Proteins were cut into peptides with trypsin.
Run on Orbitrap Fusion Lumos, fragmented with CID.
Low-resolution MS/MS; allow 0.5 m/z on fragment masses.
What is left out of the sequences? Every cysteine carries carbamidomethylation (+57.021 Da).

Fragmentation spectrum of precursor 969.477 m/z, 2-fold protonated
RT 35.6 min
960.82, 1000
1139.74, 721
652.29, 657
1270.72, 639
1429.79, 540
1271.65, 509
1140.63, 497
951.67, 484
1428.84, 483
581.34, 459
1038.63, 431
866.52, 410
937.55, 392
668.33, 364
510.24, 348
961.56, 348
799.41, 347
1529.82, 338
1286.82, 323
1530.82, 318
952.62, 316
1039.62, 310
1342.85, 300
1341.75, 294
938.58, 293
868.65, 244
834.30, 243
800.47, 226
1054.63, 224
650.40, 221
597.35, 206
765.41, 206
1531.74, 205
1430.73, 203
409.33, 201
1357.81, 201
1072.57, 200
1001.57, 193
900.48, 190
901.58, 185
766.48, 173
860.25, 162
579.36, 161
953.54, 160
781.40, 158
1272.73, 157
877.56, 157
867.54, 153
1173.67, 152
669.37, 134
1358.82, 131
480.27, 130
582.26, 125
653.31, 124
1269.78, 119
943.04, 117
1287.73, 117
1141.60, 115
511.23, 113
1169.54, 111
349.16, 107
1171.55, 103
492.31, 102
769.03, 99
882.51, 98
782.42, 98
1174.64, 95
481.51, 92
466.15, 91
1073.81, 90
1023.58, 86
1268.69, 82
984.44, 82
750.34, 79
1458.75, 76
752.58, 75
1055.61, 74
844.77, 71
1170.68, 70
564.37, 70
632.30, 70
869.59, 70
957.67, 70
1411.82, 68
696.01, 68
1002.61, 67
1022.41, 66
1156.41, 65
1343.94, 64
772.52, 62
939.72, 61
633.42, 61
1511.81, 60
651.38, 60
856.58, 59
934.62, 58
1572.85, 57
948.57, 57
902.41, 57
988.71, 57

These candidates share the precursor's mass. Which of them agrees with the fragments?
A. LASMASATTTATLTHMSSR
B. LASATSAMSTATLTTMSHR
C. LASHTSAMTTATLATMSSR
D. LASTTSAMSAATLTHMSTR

LASHTSAMTTATLATMSSR, option C. Matched ions (b and y): 7 for A, 4 for B, 28 for C and 4 for D.

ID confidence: secure
Peak assignments:
mz,ion
960.82,precursor-H2O^2
1139.74,y11
652.29,y6
1270.72,y12
1429.79,y14 M+1
1271.65,y12 M+1
1140.63,y11 M+1
1428.84,y14
581.34,y5
1038.63,y10
866.52,y8
937.55,y9
668.33,b7
510.24,b5
799.41,b8
1529.82,y15
1286.82,b13
1530.82,y15 M+1
1039.62,y10 M+1
1342.85,y13 M+1
1341.75,y13
938.58,y9 M+1
800.47,b8 M+1
1054.63,b11-H2O
650.40,b7-H2O
597.35,b6
765.41,y7 or y15^2
409.33,b4
1357.81,b14
1072.57,b11
1001.57,b10
900.48,b9
579.36,b6-H2O
781.40,b8-H2O
877.56,y17^2
867.54,y8 M+1
1173.67,b12
669.37,b7 M+1
1358.82,b14 M+1
480.27,y4
582.26,y5 M+1
653.31,y6 M+1
1287.73,b13 M+1
511.23,b5 M+1
349.16,y3
492.31,b5-H2O
882.51,b9-H2O
782.42,b8-H2O M+1
1174.64,b12 M+1
1268.69,b13-H2O
1458.75,b15
564.37,y5-NH3
1411.82,y14-NH3
1002.61,b10 M+1
1511.81,y15-H2O
1572.85,b16-NH3